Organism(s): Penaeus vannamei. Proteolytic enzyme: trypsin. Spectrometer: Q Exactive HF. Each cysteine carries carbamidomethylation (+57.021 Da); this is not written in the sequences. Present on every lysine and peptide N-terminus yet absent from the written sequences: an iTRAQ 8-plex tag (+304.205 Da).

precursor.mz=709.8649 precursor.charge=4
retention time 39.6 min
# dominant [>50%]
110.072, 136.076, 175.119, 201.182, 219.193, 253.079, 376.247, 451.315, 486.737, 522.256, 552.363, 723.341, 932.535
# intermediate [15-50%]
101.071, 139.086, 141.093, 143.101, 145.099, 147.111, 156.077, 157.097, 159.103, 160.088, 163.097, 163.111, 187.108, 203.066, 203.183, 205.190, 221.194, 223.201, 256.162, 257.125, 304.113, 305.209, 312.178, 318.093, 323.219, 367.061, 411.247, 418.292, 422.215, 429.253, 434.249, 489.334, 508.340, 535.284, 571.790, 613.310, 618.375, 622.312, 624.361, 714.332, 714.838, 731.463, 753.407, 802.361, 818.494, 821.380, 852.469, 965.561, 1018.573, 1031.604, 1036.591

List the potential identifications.
THADNEAVTSDVAGQALVENVVHR - 99%

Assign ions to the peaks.
ion	m/z
y1	175.119
y2	312.178
y3	411.247
y5	624.361
y6	753.407
y7	852.469
y8	965.561
y9	1036.591
b5^2	422.215
b6^2	486.737
b7^2	522.256
b8^2	571.790
b9^2	622.312
b11^2	723.341
y9-H2O	1018.573
b9-H2O^2	613.310
b11-H2O^2	714.332
b11-NH3^2	714.838
int(AGQ)	257.125
int(TSD)	304.113
imm Q	101.071
imm H	110.072